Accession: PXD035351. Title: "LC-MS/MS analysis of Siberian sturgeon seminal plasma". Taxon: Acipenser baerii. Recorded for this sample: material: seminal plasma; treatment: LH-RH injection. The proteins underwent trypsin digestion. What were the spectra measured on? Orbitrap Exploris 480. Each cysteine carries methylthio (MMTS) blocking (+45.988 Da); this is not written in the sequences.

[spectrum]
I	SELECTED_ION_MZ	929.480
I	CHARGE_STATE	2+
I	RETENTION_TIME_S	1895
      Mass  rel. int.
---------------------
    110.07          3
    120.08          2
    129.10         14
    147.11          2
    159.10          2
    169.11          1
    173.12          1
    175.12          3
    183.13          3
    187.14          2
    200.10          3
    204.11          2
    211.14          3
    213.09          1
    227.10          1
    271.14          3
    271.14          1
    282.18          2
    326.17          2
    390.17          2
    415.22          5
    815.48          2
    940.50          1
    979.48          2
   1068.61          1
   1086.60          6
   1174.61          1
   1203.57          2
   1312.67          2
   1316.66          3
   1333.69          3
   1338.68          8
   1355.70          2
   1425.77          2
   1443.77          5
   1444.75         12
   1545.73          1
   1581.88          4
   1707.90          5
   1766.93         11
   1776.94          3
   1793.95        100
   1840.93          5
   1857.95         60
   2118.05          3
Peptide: M(ox)ELLPGDRDNLAIQTR
P(correct): 90%
Mods: oxidation on M1 | Monoisotopic mass: 1856.9414 Da | Explained intensity: 31% | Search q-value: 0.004 | Neutral mass: 1856.945 Da | Order not fixed by the main ion series: M1-E2, P5-D7, R8-D9, N10-T15
Assigned peaks: 1857.95: precursor; 1338.68: y12-NH3; 1086.60: y9; 1581.88: y14; 175.12: y1; 815.48: y7; 390.17: b3; 1355.70: y12; 979.48: b9-CH4SO; 326.17: b3-CH4SO; 213.09: b2-CH4SO